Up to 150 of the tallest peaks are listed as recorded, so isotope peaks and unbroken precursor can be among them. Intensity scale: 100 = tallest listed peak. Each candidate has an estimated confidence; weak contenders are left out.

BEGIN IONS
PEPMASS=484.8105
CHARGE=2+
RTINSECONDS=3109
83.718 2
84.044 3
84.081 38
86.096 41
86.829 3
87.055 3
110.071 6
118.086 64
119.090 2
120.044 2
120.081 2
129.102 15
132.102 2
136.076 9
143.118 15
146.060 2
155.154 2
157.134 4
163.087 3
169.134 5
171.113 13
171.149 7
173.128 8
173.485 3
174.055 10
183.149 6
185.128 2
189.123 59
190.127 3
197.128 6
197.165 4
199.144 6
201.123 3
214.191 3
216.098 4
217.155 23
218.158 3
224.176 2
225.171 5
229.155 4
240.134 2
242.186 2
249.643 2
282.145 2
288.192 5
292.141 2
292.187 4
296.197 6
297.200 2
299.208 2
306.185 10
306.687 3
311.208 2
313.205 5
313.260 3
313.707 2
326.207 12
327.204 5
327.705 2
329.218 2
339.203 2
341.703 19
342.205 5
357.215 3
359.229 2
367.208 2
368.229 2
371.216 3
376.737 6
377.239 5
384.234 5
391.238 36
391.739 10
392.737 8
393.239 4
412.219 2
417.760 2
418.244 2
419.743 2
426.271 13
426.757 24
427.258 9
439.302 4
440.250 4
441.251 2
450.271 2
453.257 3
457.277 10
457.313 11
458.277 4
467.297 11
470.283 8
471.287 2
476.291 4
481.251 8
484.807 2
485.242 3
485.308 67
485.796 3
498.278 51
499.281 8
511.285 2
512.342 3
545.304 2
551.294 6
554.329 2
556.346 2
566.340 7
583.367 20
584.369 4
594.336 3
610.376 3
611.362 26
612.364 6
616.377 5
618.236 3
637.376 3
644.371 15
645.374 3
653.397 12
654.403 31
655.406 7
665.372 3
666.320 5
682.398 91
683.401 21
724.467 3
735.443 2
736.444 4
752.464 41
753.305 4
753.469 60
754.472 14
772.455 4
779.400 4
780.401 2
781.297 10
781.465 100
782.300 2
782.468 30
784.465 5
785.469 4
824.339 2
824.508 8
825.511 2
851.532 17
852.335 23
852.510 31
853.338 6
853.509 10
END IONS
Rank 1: KISQPVVVV (prob. 0.99)
Chemical formula: C45H81N11O12
Monoisotopic mass: 967.6066 Da
Mass error: -0.2 ppm
Intensity explained: 22%
Backbone bonds with an ion: 7 of 8
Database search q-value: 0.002
Precursor neutral mass: 967.606 Da
Order not fixed by the main ion series: K1-I2
Fragment matches: imm. Q-NH3 (84.044); imm. K-NH3 (84.081); imm. L/I (86.096); y1 (118.086); y1 iso1 (119.090); y2-H2O (199.144); a2 (214.191); y2 (217.155); y2 iso1 (218.158); b2-H2O (224.176); b2 (242.186); PVV internal (296.197); PVV internal iso1 (297.200); b3-H2O (311.208); b6²⁺ (327.204); b6²⁺ iso1 (327.705); b3 (329.218); b7²⁺ (376.737); b7²⁺ iso1 (377.239); SQPV internal (412.219); b8-NH3²⁺ (417.760); b8²⁺ (426.271); b4-NH3 (440.250); b4-NH3 iso1 (441.251); b4 (457.277); b4 iso1 (458.277); precursor²⁺ (484.807); y5 (512.342); b5 (554.329); b6 (653.397); a7 (724.467); b7-NH3 (735.443); b7 (752.464); b8 (851.532)
Probable second peptide in the scan: RINNIAVAV, charge 2, m/z 485.30; its peaks: y2 (189.123); y3 (288.192); y4 (359.229); b3 (384.234); b4 (498.278); b5 (611.362); b6 (682.398); b7 (781.465); b8 (852.510)

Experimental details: The sample was obtained from Homo sapiens. Recorded for this sample: run type: fraction series; strain: SK-N-MC expressing HLA-A*02:01; material: cells; health: Ewing sarcoma; treatment: interferon gamma; dose: 100 IU/mL; time: 24 h; extract: HLA class I peptides (bb7.2 immunoprecipitation); fraction: 8. Enzyme: none (no digestion step). Acquisition details: instrument Orbitrap Fusion, fragmentation HCD.